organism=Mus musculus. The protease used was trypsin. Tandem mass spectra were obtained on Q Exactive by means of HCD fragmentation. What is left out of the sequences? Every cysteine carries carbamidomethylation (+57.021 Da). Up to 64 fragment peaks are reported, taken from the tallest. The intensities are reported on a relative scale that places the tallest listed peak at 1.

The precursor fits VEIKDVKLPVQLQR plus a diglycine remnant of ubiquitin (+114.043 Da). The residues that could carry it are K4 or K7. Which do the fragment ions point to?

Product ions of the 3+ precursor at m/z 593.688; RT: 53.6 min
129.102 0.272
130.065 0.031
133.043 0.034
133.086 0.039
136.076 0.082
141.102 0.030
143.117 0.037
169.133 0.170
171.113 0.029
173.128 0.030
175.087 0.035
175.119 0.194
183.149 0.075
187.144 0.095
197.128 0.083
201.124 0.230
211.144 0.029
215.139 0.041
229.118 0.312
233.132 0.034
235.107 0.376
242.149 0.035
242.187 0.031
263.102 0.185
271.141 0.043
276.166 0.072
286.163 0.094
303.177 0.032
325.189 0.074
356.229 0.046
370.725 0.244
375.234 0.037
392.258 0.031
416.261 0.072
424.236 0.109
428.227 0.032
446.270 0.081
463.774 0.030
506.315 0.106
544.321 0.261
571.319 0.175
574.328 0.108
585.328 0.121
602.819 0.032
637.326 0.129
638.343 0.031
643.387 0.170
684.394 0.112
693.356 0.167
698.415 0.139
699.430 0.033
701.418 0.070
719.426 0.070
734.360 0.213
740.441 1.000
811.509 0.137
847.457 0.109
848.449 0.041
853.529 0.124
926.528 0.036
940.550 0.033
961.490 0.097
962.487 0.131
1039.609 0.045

K7 carries the modification: VEIKDVK[+114.0429]LPVQLQR. A fit to b5+ at 585.328 and b6+ at 684.394 is obtained with K7 and not with K4.

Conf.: 0.99
Identified fragments: {"169.13": "internal-PV-CO", "175.12": "y1+", "183.15": "internal-LP-CO", "197.13": "internal-PV", "201.12": "a2+", "211.14": "internal-LP", "229.12": "b2+", "242.15": "internal-QL", "242.19": "internal-IK", "303.18": "y2+", "325.19": "internal-PVQ", "356.23": "internal-K[+114.0429]L", "370.73": "y6++", "416.26": "y3+", "463.77": "b7++", "544.32": "y4+", "585.33": "b5+", "643.39": "y5+", "684.39": "b6+", "719.43": "y11++", "740.44": "y6+", "853.53": "y7+", "926.53": "b7+", "1039.61": "b8+"}